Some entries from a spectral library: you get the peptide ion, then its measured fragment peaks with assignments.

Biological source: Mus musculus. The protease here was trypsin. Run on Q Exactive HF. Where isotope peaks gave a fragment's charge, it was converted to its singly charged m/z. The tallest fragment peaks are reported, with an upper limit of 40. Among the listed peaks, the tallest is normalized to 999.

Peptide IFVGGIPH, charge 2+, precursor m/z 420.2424
149.023 → 82
156.077 → 134 "y1"
214.119 → 18 "int VGG"
219.149 → 57 "int FV-CO"
233.165 → 444 "a2"
235.119 → 338 "y2-H2O"
247.144 → 11 "int FV"
253.130 → 999 "y2"
261.160 → 228 "b2"
299.208 → 26
423.235 → 13 "y4"
480.257 → 182 "y5"
579.326 → 149 "y6"
726.393 → 39 "y7"
Assignment confidence: 99%

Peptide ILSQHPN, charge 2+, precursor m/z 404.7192
147.113 → 186
149.024 → 554
169.098 → 72
169.134 → 681
175.119 → 472
180.102 → 456
183.150 → 83
197.129 → 64
199.181 → 718 "a2"
207.113 → 59
217.138 → 282
223.064 → 60
227.176 → 80 "b2"
230.114 → 503 "y2"
235.119 → 86
299.063 → 130
316.645 → 213
335.147 → 249 "int SQH-H2O"
348.644 → 96
349.162 → 64 "y3-H2O"
353.157 → 815 "int SQH"
357.068 → 116
367.173 → 186 "y3"
373.187 → 383
399.163 → 60
420.203 → 137
436.197 → 196
438.246 → 125
440.238 → 60
459.293 → 131
466.242 → 209 "int LSQH"
501.244 → 592
549.248 → 748
565.240 → 558 "y5-NH3"
568.299 → 147
582.265 → 999 "y5"
632.284 → 996
695.347 → 726 "y6"
696.282 → 829
808.443 → 127
Assignment confidence: 90%

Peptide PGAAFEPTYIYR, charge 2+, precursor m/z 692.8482
147.030 → 61
149.023 → 67
153.153 → 67
155.082 → 135 "b2"
162.352 → 69
164.303 → 71
173.129 → 75
175.119 → 89 "y1"
177.112 → 165
182.384 → 76
191.670 → 77
203.934 → 86
219.369 → 79
226.119 → 778 "b3"
256.038 → 89
269.161 → 156 "a4"
297.156 → 567 "b4"
307.814 → 85
379.476 → 93
419.299 → 105
535.942 → 143
598.137 → 109
812.429 → 999 "y6"
941.471 → 188 "y7"
980.722 → 135
1078.409 → 136
1088.541 → 763 "y8"
1159.578 → 168 "y9"
1287.645 → 148 "y11"
1387.812 → 150
Assignment confidence: 99%

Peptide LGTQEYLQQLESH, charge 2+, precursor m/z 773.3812
156.077 → 255 "y1"
171.076 → 78
171.113 → 94 "b2"
173.128 → 113
219.079 → 303
225.098 → 88 "y2-H2O"
230.114 → 140 "int TQ"
243.108 → 371 "y2"
247.074 → 351
254.150 → 113 "b3-H2O"
258.108 → 221 "int QE"
272.160 → 90 "b3"
316.095 → 524
322.186 → 84
334.107 → 239
359.156 → 79 "int TQE"
372.151 → 336 "y3"
451.231 → 104
485.235 → 272 "y4"
529.262 → 162 "b5"
613.294 → 246 "y5"
628.800 → 82 "y10-H2O²⁺"
679.821 → 139 "y11-NH3²⁺"
692.326 → 92 "b6"
723.346 → 75 "y6-H2O"
724.329 → 114 "y6-NH3"
729.481 → 81
741.352 → 98 "y6"
764.872 → 123 "prec-NH3²⁺"
798.345 → 200
854.433 → 483 "y7"
899.396 → 118
1017.498 → 723 "y8"
1083.434 → 117
1100.467 → 999
1118.502 → 84
1146.544 → 536 "y9"
1213.550 → 102
1424.757 → 83
1544.756 → 716
Assignment confidence: 99%